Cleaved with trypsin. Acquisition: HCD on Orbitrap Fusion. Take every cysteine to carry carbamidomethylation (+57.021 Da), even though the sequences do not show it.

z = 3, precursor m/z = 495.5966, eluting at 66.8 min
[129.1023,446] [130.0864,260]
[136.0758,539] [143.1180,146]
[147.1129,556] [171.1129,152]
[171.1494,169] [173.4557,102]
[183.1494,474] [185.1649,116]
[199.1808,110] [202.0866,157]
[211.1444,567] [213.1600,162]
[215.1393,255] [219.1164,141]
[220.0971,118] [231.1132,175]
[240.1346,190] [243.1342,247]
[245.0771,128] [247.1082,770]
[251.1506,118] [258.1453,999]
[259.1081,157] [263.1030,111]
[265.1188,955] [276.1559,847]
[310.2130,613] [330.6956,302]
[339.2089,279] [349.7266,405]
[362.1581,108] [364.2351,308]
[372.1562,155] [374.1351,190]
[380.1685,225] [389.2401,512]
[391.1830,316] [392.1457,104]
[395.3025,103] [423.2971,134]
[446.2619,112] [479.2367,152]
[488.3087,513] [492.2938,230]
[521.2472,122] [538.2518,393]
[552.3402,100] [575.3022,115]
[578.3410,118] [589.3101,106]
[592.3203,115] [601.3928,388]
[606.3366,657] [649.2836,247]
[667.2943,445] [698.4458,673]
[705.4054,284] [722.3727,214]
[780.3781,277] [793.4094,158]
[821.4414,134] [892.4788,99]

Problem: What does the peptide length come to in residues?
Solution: A total of 12 residues.

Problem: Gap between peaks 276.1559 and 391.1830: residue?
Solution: The interval measures 115.0271 and matches aspartate (D), residue mass 115.0269.

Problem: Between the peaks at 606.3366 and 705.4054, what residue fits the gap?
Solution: The observed gap, 99.0688, agrees with the residue mass of valine (V), 99.0684.

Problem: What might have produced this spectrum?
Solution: LIHQNVLEFDEK
Confidence: 0.99
Alternative assignments: none found

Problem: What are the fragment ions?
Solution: 147.1129 = y1+, 276.1559 = y2+, 391.1830 = y3+, 538.2518 = y4+, 667.2943 = y5+, 780.3781 = y6+, 364.2351 = b3+, 492.2938 = b4+, 606.3366 = b5+, 705.4054 = b6+, 129.1023 = y1-H2O+, 130.0864 = y1-NH3+, 258.1453 = y2-H2O+, 649.2836 = y5-H2O+, 589.3101 = b5-NH3+, 199.1808 = a2+, 578.3410 = a5+, 374.1351 = int(EFD-H2O), 380.1685 = int(HQN), 392.1457 = int(EFD), 479.2367 = int(HQNV)
Probable second peptide in the scan: VAVFEGIEK/2 at m/z 496.28, with 171.1129 = b2+, 389.2401 = y3+, 446.2619 = y4+, 575.3022 = y5+, 722.3727 = y6+, 821.4414 = y7+, 892.4788 = y8+